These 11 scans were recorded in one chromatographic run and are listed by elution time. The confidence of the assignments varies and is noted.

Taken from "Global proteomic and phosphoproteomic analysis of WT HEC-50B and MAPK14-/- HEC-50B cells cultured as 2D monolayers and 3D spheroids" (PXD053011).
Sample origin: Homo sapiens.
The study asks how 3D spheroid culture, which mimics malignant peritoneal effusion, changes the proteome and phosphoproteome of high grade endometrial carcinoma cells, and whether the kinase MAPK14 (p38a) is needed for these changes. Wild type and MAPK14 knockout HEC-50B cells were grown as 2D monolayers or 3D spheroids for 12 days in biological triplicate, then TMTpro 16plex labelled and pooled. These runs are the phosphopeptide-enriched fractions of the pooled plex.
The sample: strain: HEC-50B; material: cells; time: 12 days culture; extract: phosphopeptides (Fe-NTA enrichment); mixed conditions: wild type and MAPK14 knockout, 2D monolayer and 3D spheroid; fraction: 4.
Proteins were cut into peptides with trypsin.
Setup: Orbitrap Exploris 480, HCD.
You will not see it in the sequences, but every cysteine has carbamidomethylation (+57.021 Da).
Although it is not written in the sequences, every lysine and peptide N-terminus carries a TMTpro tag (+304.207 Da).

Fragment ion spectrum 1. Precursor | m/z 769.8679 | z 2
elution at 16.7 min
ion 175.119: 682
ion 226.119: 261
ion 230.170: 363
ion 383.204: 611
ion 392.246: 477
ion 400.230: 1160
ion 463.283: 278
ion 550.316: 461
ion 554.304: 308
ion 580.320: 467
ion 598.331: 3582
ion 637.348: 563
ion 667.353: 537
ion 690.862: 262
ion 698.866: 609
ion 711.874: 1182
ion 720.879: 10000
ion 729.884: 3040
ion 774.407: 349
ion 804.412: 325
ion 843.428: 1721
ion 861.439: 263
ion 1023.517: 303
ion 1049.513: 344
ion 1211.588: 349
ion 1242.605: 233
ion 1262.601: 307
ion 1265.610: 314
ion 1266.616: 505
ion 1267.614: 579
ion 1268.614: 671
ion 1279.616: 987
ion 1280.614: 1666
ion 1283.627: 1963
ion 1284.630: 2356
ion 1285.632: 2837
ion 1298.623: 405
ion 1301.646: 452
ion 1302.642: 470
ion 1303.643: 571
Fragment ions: 175.119: y1 +R, 400.230: y3 +PQ, 598.331: y5 +PT, 392.246: b1 +S, 463.283: b2 +A, 550.316: b3 +S, 637.348: b4 +S, 774.407: b5 +H, 383.204: y3-17, 580.320: y5-18, 667.353: y6-98, 804.412: y7-98, 1049.513: y10-98, 843.428: b6-98, 720.879: p-98(2+), 226.119: int PQ
Best hit: SASSHS[Phospho]PTPQR (0.90); SASSHSPT[Phospho]PQR (0.05)
The doubt is over which residue is modified.

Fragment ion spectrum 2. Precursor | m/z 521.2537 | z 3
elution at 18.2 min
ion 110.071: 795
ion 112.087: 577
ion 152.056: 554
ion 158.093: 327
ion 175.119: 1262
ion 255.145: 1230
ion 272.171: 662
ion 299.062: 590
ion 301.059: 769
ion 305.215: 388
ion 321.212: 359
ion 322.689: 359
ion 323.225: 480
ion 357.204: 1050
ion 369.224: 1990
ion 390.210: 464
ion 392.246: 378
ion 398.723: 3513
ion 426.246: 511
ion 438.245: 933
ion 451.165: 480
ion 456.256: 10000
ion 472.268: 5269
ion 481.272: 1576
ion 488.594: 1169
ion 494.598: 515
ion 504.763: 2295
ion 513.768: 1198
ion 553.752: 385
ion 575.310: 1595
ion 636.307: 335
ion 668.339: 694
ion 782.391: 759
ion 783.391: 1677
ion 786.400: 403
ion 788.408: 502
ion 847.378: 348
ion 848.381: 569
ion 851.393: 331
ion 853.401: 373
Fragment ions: 175.119: y1 +R, 272.171: y2 +P, 456.256: y4 +PS, 668.339: y6 +PD, 357.204: b3(2+) +RHD, 553.752: b6(2+) +T[Phospho]PD, 158.093: y1-17, 255.145: y2-17, 438.245: y4-18, 398.723: b4-98(2+), 504.763: b6-98(2+), 488.594: p-98(3+), 110.071: immonium H, 112.087: immonium R-17, 305.215: whole tag
Best hit: RHDT[Phospho]PDPSPR (0.99)

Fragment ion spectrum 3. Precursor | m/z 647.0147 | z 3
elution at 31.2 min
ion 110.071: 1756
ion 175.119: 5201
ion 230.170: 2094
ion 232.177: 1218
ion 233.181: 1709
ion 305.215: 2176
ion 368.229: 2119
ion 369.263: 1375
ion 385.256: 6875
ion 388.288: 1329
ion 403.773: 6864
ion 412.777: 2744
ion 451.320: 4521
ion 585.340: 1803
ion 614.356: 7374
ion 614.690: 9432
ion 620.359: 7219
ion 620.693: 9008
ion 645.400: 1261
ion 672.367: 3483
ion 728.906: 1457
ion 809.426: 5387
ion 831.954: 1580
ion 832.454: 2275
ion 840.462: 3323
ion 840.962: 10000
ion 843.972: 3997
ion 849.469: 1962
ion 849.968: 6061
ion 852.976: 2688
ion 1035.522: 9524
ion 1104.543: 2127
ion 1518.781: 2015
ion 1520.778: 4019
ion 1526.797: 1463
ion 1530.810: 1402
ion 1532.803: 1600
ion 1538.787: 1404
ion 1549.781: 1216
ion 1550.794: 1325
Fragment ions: 175.119: y1 +R, 385.256: y3 +PI, 585.340: y5 +AE, 672.367: y6 +S, 809.426: y7 +H, 1035.522: y9 +PE, 369.263: b1(2+) +K, 368.229: y3-17, 1104.543: y10-98, 403.773: b2-98(2+), 728.906: b8-98(2+), 614.356: p-98(3+), 110.071: immonium H, 305.215: whole tag, 614.690: p-98(3+) iso1
Best hit: KS[Phospho]PEHSAEPIR (0.99)

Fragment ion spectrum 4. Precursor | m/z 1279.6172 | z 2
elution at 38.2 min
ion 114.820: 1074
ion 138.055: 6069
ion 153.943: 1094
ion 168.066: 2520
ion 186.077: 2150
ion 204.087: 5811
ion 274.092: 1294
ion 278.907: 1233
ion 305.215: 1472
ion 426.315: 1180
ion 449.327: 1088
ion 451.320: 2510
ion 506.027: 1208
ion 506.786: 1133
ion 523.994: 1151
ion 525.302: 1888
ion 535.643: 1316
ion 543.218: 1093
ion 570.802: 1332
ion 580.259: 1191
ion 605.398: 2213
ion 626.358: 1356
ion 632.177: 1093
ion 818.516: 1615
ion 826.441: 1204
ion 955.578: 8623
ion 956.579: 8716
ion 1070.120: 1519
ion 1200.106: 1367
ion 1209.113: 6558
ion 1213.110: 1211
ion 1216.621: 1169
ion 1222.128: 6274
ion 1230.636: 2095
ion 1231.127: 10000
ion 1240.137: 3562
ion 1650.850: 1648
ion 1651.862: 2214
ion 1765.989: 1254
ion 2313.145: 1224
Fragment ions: 451.320: y1 +K, 605.398: y3 +PG, 818.516: y5 +GR, 955.578: y6 +H, 525.302: b2 +GY, 626.358: b3 +T, 305.215: whole tag, 956.579: y6 iso1
Best hit: GYTS[Phospho]DSEVYTDHGRPGK via the M+1 peak (0.70); GYTSDS[Phospho]EVYTDHGRPGK via the M+1 peak (0.10); GYTSDSEVY[Phospho]TDHGRPGK via the M+1 peak (0.05); something else (0.15)
The doubt is over which residue is modified.

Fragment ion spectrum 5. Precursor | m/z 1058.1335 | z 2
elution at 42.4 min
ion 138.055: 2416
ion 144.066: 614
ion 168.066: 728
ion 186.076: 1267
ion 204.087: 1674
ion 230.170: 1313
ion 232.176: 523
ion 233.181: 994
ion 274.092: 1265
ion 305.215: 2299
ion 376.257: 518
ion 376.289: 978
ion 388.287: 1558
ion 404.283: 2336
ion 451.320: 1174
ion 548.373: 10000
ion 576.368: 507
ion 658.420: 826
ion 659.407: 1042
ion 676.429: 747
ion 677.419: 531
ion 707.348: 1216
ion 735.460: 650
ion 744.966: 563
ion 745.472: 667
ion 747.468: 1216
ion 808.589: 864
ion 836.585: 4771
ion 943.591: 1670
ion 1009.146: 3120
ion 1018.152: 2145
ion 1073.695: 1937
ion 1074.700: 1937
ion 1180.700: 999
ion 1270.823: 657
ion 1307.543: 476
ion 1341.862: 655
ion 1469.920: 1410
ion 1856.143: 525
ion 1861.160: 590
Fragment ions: 451.320: y1 +K, 548.373: y2 +P, 676.429: y3 +Q, 747.468: y4 +A, 943.591: y6 +PV, 404.283: b1 +V, 836.585: b2 +K, 658.420: y3-18, 659.407: y3-17, 1180.700: y9-98, 1073.695: b5-98, 376.289: a1, 808.589: a2, 305.215: whole tag, 1074.700: b5-98 iso1
Best hit: VKPAS[Phospho]PVAQPK via the M+1 peak (0.99)

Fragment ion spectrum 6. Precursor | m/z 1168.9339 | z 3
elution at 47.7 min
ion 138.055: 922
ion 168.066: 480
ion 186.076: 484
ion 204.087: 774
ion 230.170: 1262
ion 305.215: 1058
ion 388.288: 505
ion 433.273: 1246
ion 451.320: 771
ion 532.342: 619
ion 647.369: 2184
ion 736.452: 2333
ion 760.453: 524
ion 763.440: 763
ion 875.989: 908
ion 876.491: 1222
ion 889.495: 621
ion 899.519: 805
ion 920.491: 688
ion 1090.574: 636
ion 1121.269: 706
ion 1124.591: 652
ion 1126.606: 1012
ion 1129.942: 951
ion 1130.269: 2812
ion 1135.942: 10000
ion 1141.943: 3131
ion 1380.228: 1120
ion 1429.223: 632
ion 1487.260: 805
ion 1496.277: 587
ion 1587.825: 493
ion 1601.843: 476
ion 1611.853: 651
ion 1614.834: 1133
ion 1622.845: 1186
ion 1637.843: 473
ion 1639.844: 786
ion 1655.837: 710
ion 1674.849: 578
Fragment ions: 451.320: y1 +K, 736.452: y4 +PST, 899.519: y5 +Y, 875.989: y13(2+), 433.273: b1 +Q, 532.342: b2 +V, 647.369: b3 +D, 760.453: b4 +L, 889.495: b5 +E, 1090.574: b7 +SN, 1380.228: y22-98(2+), 1487.260: y24-98(2+), 1655.837: b12-98, 1135.942: p-98(3+), 305.215: whole tag, 876.491: y13(2+) iso1
Best hit: QVDLESNPQN[Deamidated]RS[Phospho]PESRPSVVYPSTK via the M+1 peak (0.40); QVDLESNPQNRS[Phospho]PESRPSVVYPSTK via the M+2 peak (0.25); QVDLESNPQ[Deamidated]NRS[Phospho]PESRPSVVYPSTK via the M+1 peak (0.15); something else (0.20)
A deamidated peptide is hard to tell from a heavier isotope of the unmodified one.

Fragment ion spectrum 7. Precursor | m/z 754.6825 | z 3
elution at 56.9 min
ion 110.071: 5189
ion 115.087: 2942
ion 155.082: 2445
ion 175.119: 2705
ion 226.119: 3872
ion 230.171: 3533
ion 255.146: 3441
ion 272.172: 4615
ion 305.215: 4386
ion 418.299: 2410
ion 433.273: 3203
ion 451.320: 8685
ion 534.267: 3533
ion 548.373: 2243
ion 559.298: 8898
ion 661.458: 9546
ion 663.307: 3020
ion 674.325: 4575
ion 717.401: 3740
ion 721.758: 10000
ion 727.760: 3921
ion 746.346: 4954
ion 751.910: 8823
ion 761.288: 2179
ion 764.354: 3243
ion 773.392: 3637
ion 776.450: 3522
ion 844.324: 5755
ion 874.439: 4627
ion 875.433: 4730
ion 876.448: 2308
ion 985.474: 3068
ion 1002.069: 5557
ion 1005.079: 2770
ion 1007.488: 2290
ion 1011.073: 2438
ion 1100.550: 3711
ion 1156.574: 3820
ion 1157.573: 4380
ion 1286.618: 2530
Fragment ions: 175.119: y1 +R, 272.172: y2 +P, 559.298: y4 +TW, 674.325: y5 +D, 773.392: y6 +V, 874.439: y7 +T, 1156.574: y10 +GPQ, 761.288: b3 +S[Phospho]CE, 255.146: y2-17, 985.474: y8-17, 534.267: b2-98, 663.307: b3-98, 764.354: b4-98, 844.324: b4-18, 305.215: whole tag, 1157.573: y10 iso1
Best hit: S[Phospho]CETLEGPQTVDTWPR via the M+2 peak (0.98)

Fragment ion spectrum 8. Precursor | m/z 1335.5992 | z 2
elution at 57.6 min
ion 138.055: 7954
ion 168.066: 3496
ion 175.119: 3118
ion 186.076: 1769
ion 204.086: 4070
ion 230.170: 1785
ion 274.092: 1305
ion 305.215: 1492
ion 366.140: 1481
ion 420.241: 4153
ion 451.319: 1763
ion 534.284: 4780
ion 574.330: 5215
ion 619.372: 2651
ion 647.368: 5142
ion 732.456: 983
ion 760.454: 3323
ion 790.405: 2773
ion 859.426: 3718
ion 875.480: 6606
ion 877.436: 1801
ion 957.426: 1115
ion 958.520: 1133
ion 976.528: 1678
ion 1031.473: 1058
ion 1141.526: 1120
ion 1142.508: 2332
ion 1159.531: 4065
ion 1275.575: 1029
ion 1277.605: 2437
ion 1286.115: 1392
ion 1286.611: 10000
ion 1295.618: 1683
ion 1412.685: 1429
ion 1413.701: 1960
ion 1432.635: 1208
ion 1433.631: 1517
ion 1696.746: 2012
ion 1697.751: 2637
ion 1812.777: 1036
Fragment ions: 175.119: y1 +R, 574.330: y6, 790.405: y8 +SE, 420.241: b1 +D, 534.284: b2 +N, 647.368: b3 +L, 760.454: b4 +L, 875.480: b5 +D, 976.528: b6 +T, 1412.685: b10, 859.426: y9-98, 1031.473: y11-98, 1159.531: y12-98, 1432.635: y15-98, 1696.746: y17-98, 958.520: b6-18, 619.372: a3, 732.456: a4, 1286.115: p-98(2+), 305.215: whole tag, 1286.611: p-98(2+) iso1, 1433.631: y15-98 iso1, 1697.751: y17-98 iso1
Best hit: DNLLDTYSADQGDS[Phospho]SEGGTLAR via the M+1 peak (0.90); DNLLDTYSADQGDSS[Phospho]EGGTLAR via the M+1 peak (0.05)
The doubt is over which residue is modified.

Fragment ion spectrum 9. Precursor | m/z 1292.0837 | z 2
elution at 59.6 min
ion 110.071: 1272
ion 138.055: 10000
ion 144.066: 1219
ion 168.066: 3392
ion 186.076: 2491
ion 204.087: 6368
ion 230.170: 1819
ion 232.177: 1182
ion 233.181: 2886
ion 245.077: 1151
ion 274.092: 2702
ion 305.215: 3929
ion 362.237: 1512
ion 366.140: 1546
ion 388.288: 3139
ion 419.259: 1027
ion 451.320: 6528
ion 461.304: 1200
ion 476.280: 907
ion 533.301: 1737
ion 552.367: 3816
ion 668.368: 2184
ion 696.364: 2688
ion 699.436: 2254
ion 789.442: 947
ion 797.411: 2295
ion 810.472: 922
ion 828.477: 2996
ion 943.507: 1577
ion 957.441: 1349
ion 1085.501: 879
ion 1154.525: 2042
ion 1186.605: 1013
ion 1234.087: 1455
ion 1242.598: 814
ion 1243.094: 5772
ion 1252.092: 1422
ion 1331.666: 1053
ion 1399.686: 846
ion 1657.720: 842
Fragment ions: 451.320: y1 +K, 552.367: y2 +T, 699.436: y3 +F, 828.477: y4 +E, 943.507: y5 +D, 1186.605: y7 +GW, 362.237: b1 +G, 419.259: b2 +G, 476.280: b3 +G, 533.301: b4 +G, 696.364: b5 +Y, 797.411: b6 +T, 957.441: b7 +C, 1085.501: b8 +Q, 810.472: y4-18, 1399.686: y10-98, 1154.525: b9-98, 668.368: a5, 1242.598: p-98(2+), 305.215: whole tag, 1243.094: p-98(2+) iso1
Best hit: GGGGYTCQS[Phospho]GSGWDEFTK via the M+1 peak (0.60); GGGGYTCQSGS[Phospho]GWDEFTK via the M+1 peak (0.40)
The doubt is over which residue is modified.

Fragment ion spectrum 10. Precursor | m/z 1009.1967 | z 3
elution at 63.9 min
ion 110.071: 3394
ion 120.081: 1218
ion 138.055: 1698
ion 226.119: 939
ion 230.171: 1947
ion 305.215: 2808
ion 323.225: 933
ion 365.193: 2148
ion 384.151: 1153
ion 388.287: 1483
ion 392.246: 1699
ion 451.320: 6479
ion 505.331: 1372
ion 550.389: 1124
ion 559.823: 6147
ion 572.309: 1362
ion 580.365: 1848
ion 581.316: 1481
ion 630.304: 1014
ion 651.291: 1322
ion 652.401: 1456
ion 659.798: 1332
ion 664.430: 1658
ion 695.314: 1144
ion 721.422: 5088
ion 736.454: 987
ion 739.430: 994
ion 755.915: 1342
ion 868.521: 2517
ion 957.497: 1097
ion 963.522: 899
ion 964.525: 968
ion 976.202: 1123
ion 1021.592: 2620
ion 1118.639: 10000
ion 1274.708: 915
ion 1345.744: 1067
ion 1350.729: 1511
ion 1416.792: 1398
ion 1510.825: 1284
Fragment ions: 451.320: y1 +K, 580.365: y2 +E, 736.454: y4 +GV, 1021.592: y7 +PTS, 1118.639: y8 +P, 559.823: y8(2+), 1510.825: y12, 755.915: y12(2+), 392.246: b1 +S, 505.331: b2 +L, 652.401: b3 +F, 739.430: b4 +S, 721.422: b4-18, 1274.708: b9-98, 1345.744: b10-98, 1416.792: b11-98, 976.202: p-98(3+), 226.119: int PQ, 110.071: immonium H, 120.081: immonium F, 305.215: whole tag
Best hit: SLFSPQNT[Phospho]LAAPTGHPPTSGVEK via the M+1 peak (0.50); SLFS[Phospho]PQNTLAAPTGHPPTSGVEK via the M+1 peak (0.45)
The doubt is over which residue is modified.

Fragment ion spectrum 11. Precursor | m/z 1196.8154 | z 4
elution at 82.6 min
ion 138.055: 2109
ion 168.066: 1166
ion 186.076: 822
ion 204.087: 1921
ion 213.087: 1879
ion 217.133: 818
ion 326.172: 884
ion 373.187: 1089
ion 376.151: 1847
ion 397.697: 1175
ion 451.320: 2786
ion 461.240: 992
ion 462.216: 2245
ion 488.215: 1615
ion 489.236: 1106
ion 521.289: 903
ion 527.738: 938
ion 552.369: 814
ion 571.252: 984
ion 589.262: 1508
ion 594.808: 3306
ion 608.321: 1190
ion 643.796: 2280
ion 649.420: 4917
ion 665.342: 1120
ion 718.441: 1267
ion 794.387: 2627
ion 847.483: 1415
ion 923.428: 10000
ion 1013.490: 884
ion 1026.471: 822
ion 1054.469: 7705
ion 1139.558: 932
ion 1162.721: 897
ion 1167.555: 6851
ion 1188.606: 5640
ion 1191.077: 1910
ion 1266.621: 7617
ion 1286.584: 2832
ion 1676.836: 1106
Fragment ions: 451.320: y1 +K, 552.369: y2 +T, 649.420: y3 +P, 1286.584: y8, 643.796: y8(2+), 521.289: b2 +SE, 608.321: b3 +S, 665.342: b4 +G, 794.387: b5 +E, 923.428: b6 +E, 1054.469: b7 +M, 1167.555: b8 +L, 1266.621: b9 +V, 718.441: y4-98, 847.483: y5-98, 1188.606: y8-98, 594.808: y8-98(2+), 1676.836: y12-98, 1026.471: a7, 1139.558: a8, 213.087: int PD, 326.172: int PVE, 376.151: int PDY, 489.236: int LPDY
Best hit: SESGEEMLVP[Oxidation]FQDTPVEVEQNTELPDYLPEDES[Phospho]PTK via the M+1 peak (0.40); SESGEEMLVPFQDTP[Oxidation]VEVEQNTELPDYLPEDES[Phospho]PTK via the M+1 peak (0.40); SESGEEMLVPFQDTPVEVEQNTELP[Oxidation]DYLPEDES[Phospho]PTK via the M+1 peak (0.05)
The doubt is over which residue is modified.